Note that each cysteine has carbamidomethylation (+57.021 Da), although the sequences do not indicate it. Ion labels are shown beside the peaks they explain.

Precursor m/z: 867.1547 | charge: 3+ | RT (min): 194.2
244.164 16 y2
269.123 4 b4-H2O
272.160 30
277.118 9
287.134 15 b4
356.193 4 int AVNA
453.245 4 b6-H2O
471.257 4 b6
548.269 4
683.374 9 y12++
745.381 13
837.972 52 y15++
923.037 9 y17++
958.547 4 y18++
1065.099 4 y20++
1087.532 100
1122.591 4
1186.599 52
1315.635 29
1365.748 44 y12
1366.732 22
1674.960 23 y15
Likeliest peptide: GGTALAVNAGLPVLPIAHNAGKFWPK (high)
PTMs: none; Elemental formula: C122H191N33O30; Precursor error: -0.5 ppm; Share of listed intensity explained: 42%; Taxon: Pseudomonas putida; Neutral mass: 2598.442 Da; Order not fixed by the main ion series: G1-A4, L5-A6, V7-N8, G10-L11, P12-L14, P15-W24, P25-K26

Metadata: The origin of the sample is Pseudomonas putida KT2440. The proteins had been digested by trypsin. The data come from LTQ Orbitrap XL.